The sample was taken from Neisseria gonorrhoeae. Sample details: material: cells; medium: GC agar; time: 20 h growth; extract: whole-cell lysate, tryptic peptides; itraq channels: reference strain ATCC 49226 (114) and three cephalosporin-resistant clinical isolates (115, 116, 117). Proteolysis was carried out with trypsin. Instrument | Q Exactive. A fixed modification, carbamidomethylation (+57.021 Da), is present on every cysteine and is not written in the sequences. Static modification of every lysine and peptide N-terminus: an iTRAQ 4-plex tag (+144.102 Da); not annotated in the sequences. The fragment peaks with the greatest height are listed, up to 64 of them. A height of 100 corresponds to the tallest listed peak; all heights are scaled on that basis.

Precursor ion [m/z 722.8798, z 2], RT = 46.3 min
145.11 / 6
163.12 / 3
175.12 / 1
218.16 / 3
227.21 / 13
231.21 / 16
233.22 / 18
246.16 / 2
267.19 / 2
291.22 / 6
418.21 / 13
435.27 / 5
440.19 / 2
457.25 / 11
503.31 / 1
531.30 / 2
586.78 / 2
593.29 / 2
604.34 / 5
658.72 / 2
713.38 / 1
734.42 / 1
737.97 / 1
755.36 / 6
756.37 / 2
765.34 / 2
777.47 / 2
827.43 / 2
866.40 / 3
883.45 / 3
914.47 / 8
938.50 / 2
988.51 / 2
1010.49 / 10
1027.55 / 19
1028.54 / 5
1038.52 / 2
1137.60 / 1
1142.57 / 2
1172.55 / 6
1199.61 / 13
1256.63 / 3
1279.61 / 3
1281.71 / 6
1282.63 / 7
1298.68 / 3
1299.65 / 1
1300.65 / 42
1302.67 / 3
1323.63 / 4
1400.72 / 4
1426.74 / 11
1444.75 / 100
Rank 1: TGDISAALDSGK with a sodium ion in place of a proton (+21.982 Da) (unlocalised) - good
Taxon: Neisseria gonorrhoeae
Assignments: {"291.22": "y1", "435.27": "y3", "827.43": "y7", "914.47": "y8", "1027.55": "y9", "1142.57": "y10", "1199.61": "y11", "246.16": "b1", "418.21": "b3", "531.30": "b4", "1010.49": "b9", "218.16": "a1", "1444.75": "prec", "145.11": "cleaved tag"}